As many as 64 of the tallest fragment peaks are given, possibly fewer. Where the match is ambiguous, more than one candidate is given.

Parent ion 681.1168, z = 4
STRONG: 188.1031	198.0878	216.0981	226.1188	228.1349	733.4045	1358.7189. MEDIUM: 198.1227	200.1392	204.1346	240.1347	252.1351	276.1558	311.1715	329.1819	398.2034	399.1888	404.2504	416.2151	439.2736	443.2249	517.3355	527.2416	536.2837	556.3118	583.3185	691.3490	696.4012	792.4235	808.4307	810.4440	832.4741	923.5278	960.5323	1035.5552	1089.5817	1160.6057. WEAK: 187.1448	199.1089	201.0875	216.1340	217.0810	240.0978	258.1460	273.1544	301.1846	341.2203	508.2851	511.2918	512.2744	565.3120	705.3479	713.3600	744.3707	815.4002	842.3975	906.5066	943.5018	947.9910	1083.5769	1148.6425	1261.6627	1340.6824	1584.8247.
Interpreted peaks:
188.1031 a2
198.0878 b2-H2O
198.1227 int PQ-CO
199.1089 int PT
200.1392 int LN-CO
201.0875 int AE
216.0981 b2
216.1340 y5^3
217.0810 int SE
226.1188 int PQ
228.1349 int LN
240.1347 int PAA
258.1460 y2-H2O
273.1544 int GSK
276.1558 y2
301.1846 a3
311.1715 b3-H2O
329.1819 b3
341.2203 int LNI
398.2034 int QPTA
399.1888 int PTAE
404.2504 y3
443.2249 b4
517.3355 y4
536.2837 y9-H2O^2
556.3118 b5
733.4045 y6
792.4235 y14^2
808.4307 b17-NH3^2
810.4440 b8-H2O
832.4741 y7
943.5018 y8-NH3
960.5323 y8
1083.5769 y21^2
1089.5817 y9
1160.6057 y10
1261.6627 y11
1358.7189 y12
Rank 1: (+57.02)-SALNIGSKPAAAPQPTAEQVSELKEK [0.75]
Measured neutral mass: 2720.438 Da

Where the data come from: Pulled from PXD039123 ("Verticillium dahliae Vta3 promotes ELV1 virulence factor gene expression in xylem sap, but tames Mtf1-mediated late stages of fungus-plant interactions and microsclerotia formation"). The sample material stems from Verticillium dahliae JR2. The peptides come from proteins digested with trypsin. Spectra were acquired on Q Exactive HF. Fragment m/z values are singly charged equivalents where a charge could be assigned, and as recorded otherwise.